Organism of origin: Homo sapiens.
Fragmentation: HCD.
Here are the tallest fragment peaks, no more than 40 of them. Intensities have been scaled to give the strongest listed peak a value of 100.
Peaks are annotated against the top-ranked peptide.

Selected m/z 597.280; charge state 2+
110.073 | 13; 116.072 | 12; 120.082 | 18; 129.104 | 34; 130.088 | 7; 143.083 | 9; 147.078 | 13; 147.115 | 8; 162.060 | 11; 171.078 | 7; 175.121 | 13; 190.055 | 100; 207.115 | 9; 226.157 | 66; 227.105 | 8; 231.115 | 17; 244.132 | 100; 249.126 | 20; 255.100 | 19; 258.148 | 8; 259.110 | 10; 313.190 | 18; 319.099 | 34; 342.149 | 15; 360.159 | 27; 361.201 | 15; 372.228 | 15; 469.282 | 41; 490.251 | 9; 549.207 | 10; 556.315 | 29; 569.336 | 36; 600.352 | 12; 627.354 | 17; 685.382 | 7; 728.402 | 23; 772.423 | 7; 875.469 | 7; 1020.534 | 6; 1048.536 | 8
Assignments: 147.078 y1 +Q, 244.132 y2 +P, 372.228 y3 +K, 469.282 y4 +P, 556.315 y5 +S, 627.354 y6 +A, 728.402 y7 +T, 875.469 y8 +F, 190.055 b1 +(+42.01)-M(+15.99), 319.099 b2 +E, 227.105 y2-NH3, 255.100 b2-CH4SO, 549.207 b4-H2O, 162.060 a1, 226.157 internal PK, 231.115 internal FT-H2O, 249.126 internal FT, 313.190 internal SPK, 120.082 immonium F
Likeliest peptide: (+42.01)-M(+15.99)EFTASPKPQ
Certainty: highly likely, 90%
Bond coverage: 9 of 9
Protein: T-box transcription factor TBX20 (TBX20, Q9UMR3)
Location: 1-10
Protein's organism: Homo sapiens
Order not fixed by the main ion series: none